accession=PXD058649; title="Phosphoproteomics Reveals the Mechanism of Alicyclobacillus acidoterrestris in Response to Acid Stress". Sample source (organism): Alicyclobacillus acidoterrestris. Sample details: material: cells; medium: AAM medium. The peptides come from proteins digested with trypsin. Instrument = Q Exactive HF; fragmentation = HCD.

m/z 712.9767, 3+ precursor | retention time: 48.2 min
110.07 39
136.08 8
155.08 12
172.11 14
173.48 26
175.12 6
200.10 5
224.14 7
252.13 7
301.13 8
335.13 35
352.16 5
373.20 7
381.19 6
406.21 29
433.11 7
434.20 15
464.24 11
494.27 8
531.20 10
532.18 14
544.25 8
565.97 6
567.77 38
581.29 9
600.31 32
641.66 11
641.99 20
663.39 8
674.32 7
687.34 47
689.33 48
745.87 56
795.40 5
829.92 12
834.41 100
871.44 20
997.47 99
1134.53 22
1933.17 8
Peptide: QAT(ph)S(ph)VLGSVHYFSPEQAR (prob. 0.99)
Calculated mass: 2135.9079 Da | Precursor mass error: +0.2 ppm | Explained intensity: 66% | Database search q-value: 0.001 | From protein: Serine/threonine-protein kinase PrkC (pknB, T0DQ25) | Taxon: Alicyclobacillus acidoterrestris
Matched peaks:
m/z 175.12: y1
m/z 252.13: y4 2+
m/z 600.31: y5
m/z 687.34: y6
m/z 834.41: y7
m/z 997.47: y8
m/z 1134.53: y9
m/z 567.77: y9 2+
m/z 689.33: y12 2+
m/z 745.87: y13 2+
m/z 795.40: y14 2+
m/z 200.10: b2
m/z 829.92: y15-H3PO4 2+
m/z 172.11: a2
m/z 301.13: internal HY
m/z 381.19: internal GSVH
m/z 110.07: imm H
m/z 136.08: imm Y